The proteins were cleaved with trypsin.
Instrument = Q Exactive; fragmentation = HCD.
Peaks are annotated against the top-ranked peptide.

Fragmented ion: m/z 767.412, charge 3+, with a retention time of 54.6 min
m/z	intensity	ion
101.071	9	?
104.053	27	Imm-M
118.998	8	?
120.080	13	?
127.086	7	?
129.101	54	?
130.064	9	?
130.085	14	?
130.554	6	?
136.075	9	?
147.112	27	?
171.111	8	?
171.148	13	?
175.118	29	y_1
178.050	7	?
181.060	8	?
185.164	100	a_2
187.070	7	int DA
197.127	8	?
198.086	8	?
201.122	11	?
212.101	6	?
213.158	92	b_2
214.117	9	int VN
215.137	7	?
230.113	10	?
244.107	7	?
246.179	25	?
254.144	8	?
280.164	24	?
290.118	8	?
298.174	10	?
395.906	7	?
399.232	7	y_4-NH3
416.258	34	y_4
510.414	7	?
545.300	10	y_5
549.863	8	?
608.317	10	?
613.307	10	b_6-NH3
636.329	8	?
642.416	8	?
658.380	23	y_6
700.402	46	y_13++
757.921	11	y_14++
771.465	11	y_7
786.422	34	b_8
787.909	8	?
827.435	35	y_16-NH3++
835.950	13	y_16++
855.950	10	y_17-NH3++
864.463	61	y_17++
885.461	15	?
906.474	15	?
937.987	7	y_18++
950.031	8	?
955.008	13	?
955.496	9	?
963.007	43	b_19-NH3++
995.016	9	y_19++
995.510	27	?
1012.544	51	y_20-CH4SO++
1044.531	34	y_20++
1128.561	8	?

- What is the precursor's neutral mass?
  First m/z − 1.00728, then × 3: 2299.214 Da.

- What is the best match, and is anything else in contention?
  IVVNM[+15.9949]GVGDAARDSKLIEGAIR
Confidence: 99%
Could also be: none

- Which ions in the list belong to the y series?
  y1, y4, y5, y6, y7, y13, y14, y16, y17, y18, y19 and y20.

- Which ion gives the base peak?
  m/z 185.164 = a_2; the first 2 residues (IV), charge 1+, minus CO.

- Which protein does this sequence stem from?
  Large ribosomal subunit protein uL5 (rplE, Q9L0C8), residues 39 to 60.

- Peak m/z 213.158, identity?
  m/z: 213.158 | Ion: b_2 | Description: the first 2 residues (IV), charge 1+